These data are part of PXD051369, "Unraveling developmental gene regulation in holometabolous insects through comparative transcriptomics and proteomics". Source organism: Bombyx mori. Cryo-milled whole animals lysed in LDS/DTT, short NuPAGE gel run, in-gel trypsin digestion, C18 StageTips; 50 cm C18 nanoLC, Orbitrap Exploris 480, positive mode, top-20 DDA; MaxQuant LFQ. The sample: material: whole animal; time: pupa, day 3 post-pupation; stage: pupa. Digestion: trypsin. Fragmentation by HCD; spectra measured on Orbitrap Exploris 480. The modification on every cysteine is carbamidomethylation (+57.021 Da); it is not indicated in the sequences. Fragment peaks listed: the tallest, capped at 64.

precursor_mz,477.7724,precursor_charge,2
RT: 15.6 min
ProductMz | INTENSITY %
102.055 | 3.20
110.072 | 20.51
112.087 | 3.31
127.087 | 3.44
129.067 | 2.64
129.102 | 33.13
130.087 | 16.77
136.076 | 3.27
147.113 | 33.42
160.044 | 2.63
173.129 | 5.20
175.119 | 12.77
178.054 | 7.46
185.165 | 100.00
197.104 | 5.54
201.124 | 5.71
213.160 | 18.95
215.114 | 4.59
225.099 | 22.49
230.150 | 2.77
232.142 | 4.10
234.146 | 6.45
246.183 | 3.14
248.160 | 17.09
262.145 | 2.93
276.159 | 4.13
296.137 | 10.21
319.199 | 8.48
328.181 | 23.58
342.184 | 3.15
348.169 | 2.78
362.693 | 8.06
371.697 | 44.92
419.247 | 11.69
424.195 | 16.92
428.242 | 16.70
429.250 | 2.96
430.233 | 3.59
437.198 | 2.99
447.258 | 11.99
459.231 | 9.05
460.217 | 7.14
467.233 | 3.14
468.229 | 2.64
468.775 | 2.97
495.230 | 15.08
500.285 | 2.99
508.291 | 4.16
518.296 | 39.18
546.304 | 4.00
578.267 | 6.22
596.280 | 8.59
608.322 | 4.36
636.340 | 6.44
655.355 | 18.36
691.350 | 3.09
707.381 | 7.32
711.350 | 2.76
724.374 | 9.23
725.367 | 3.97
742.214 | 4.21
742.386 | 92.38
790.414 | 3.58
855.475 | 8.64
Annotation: 147.113: y1 +K, 248.160: y2 +T, 319.199: y3 +A, 447.258: y4 +Q, 518.296: y5 +A, 655.355: y6 +H, 328.181: y6++, 742.386: y7 +S, 371.697: y7++, 855.475: y8 +I, 428.242: y8++, 213.160: b2 +VI, 508.291: b5 +SHA, 707.381: b7 +QA, 129.102: y1-H2O, 130.087: y1-NH3, 230.150: y2-H2O, 429.250: y4-H2O, 430.233: y4-NH3, 500.285: y5-H2O, 724.374: y7-H2O, 725.367: y7-NH3, 362.693: y7-H2O++, 419.247: b4-H2O, 790.414: b8-H2O, 185.165: a2, 468.775: precursor-H2O++, 173.129: internal-IS-CO, 197.104: internal-SH-CO, 201.124: internal-IS, 225.099: internal-SH, 296.137: internal-SHA, 424.195: internal-SHAQ, 110.072: H immonium
Peptide call: VISHAQATK
Match probability: 99%
Could also be: none
PTMs: none
Elemental formula: C41H71N13O13
Monoisotopic mass: 953.5294 Da
Precursor error: +0.9 ppm
Bonds covered: 8 of 8
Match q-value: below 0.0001
Precursor neutral mass: 953.530 Da
Stretches of unproven order: none